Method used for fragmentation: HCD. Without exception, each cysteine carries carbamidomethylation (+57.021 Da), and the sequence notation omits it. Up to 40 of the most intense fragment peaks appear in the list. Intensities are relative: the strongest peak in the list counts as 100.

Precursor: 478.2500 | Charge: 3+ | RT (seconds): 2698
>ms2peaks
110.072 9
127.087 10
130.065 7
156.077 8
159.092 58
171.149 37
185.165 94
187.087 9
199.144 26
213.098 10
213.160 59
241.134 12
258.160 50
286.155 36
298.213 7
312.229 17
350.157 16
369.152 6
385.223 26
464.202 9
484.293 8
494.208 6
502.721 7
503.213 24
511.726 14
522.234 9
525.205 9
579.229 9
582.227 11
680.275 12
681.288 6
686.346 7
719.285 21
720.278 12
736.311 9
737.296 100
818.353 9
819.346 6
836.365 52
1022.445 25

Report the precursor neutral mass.
Using (m/z − 1.00728) × 3, the mass is 1431.728 Da.

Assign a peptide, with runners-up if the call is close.
IVVVWVGTN(deam)NHGH
Probability correct: 90%
Next best: IVVVWVGTNN(deam)HGH - 10%
The doubt is over which residue is modified.

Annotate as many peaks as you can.
y1 (156.077); y2 (213.098); y3 (350.157); y4 (464.202); y5 (579.229); y6 (680.275); y7 (737.296); y7^2 (369.152); y8 (836.365); y9 (1022.445); y9^2 (511.726); b2 (213.160); b3 (312.229); y7-H2O (719.285); y8-H2O (818.353); y9-H2O^2 (502.721); y9-NH3^2 (503.213); a2 (185.165); internal-VV-CO (171.149); internal-VV (199.144); internal-VW-CO (258.160); internal-VW (286.155); internal-VVV (298.213); internal-VVW (385.223); internal-VVVW (484.293); imm(H) (110.072); imm(W) (159.092)

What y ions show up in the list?
y1, y2, y3, y4, y5, y6, y7, y8 and y9.

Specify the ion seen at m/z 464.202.
Ion y4 is the peak at m/z 464.202: the last 4 residues (NHGH), charge 1+.

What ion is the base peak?
mz=737.296; ion=y7; description=the last 7 residues (GTNNHGH), charge 1+